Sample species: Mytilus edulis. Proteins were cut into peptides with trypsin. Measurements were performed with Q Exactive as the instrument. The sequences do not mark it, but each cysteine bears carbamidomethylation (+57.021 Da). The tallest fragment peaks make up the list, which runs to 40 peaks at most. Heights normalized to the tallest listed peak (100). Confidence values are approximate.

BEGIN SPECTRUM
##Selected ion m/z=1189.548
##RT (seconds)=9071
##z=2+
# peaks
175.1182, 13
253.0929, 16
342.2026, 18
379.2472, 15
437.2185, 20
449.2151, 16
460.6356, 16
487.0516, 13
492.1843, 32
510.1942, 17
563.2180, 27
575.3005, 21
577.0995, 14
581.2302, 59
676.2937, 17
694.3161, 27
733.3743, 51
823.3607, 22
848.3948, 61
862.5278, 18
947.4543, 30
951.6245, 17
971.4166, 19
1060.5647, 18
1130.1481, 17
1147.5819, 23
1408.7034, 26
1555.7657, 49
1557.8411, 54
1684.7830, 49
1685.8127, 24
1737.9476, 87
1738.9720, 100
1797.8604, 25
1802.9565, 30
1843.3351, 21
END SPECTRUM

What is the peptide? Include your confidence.
EQHDALEFFNSLVDSADEALK (probable, 90%)

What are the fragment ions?
253.0929,internal HD
492.1843,b4-18
510.1942,b4
563.2180,b5-18
575.3005,y5
581.2302,b5
676.2937,b6-18
694.3161,b6
733.3743,y7
823.3607,b7
848.3948,y8
947.4543,y9
1060.5647,y10
1147.5819,y11
1408.7034,y13
1555.7657,y14
1684.7830,y15
1797.8604,y16

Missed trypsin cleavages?
None present.

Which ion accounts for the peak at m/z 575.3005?
What appears at m/z 575.3005 is y5, namely the last 5 residues (DEALK), charge 1+.

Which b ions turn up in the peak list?
b4, b5, b6 and b7.